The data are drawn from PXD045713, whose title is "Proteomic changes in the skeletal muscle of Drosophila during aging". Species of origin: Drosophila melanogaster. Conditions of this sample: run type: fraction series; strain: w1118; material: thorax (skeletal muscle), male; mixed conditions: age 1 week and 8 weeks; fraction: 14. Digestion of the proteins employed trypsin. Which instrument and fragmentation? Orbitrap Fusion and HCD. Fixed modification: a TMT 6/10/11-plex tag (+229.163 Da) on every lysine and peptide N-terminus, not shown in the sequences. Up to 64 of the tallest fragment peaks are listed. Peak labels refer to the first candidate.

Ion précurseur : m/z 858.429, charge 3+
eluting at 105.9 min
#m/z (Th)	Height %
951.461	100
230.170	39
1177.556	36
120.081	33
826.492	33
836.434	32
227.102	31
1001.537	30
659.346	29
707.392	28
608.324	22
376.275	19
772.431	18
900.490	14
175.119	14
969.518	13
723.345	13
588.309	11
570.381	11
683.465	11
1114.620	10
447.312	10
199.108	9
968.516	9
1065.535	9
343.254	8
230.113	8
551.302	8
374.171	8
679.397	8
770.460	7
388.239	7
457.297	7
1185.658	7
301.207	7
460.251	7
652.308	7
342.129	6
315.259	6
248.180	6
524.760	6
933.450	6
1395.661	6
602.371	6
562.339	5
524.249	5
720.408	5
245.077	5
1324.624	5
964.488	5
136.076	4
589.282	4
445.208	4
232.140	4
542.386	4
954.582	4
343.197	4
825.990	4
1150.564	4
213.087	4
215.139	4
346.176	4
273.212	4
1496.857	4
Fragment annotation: {"Imm-F": 120.081, "Imm-Y": 136.076, "y1": 175.119, "PE-CO internal": 199.108, "DP internal": 213.087, "IT internal": 215.139, "PE internal": 227.102, "TQ internal": 230.113, "whole tag": 230.170, "ED internal": 245.077, "a1": 273.212, "b1": 301.207, "EDP internal": 342.129, "ITQ internal": 343.197, "PEF internal": 374.171, "b2": 388.239, "PEFA internal": 445.208, "y4-CH4SO": 460.251, "y4": 524.249, "y9-NH3²⁺": 524.760, "b3": 551.302, "y5-CH4SO": 588.309, "b4": 608.324, "y5": 652.308, "y6-CH4SO": 659.346, "a5": 679.397, "b5": 707.392, "y6": 723.345, "y7-CH4SO": 772.431, "b6": 836.434, "y8-CH4SO": 900.490, "b7-H2O": 933.450, "b7": 951.461, "y8": 964.488, "y9-CH4SO": 1001.537, "y9": 1065.535, "y10-CH4SO": 1114.620, "b9": 1177.556, "y11-CH4SO": 1185.658, "b10": 1324.624, "b11": 1395.661}
Interpretation: ASYGVEDPEFAITQLAQTTM(ox)R (confident)
Formula: C109[13C]4H178N27[15N]O38S
Monoisotopic mass: 2572.2682 Da
Matched intensity: 77%
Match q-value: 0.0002
Source protein: SD03319p (Stoml2, Q8T3K9)
Position in protein: 123-143
Species: Drosophila melanogaster
Observed mass: 2572.265 Da
Order not fixed by the main ion series: P8-E9, Q14-L15, T18-M20